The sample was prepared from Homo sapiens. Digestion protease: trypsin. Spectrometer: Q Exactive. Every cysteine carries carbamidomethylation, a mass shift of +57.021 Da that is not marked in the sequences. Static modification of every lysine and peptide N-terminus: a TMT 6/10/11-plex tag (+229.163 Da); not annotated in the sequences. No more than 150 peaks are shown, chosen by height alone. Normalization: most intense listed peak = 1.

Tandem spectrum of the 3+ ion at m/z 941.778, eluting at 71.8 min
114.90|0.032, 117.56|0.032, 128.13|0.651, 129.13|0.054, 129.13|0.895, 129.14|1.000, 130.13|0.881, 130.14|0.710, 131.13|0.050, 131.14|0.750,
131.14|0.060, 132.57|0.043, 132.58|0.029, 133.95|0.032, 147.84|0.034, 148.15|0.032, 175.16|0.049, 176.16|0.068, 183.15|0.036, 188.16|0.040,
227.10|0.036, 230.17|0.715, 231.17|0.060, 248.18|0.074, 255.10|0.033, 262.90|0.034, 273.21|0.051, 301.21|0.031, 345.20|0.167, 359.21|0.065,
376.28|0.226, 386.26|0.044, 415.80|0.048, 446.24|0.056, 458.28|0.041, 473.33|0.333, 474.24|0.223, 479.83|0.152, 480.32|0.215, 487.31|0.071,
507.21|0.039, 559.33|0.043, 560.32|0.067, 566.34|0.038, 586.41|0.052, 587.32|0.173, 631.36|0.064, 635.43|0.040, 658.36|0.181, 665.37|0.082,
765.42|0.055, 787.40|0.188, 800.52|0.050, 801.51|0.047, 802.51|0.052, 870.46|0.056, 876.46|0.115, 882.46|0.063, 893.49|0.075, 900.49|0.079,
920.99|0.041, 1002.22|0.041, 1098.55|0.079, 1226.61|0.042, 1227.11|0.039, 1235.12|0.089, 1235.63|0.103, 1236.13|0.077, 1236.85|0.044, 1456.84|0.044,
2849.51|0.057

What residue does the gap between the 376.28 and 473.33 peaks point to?
gap=97.05; residue=proline (P); residue mass=97.05

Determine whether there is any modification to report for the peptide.
Yes (phosphorylation on S7 and phosphorylation on S11).

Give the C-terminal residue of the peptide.
Residue: lysine (K).

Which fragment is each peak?
376.28  y1
473.33  y2
415.80  y3^2+
480.32  y4^2+
566.34  y6^2+
345.20  b1
474.24  b2
587.32  b3
658.36  b4
787.40  b5
900.49  b6
665.37  y8-H3PO4^2+
765.42  y10-H3PO4^2+
1098.55  b8-H3PO4
446.24  a2
559.33  a3
487.31  internal-EK
230.17  cleaved tag
128.13  reporter ion
129.13  reporter ion
129.13  reporter ion
129.14  reporter ion
130.13  reporter ion
130.14  reporter ion
131.13  reporter ion
131.14  reporter ion
131.14  reporter ion
231.17  cleaved tag 13C

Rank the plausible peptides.
  DELAELS[Phospho]EAES[Phospho]EGDEKPK (0.99)

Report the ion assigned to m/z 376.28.
m/z 376.28 represents y1, namely the last residue (K), charge 1+.

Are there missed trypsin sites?
None.

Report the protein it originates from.
Chromodomain-helicase-DNA-binding protein 9 (CHD9, Q3L8U1), residues 1462 to 1479.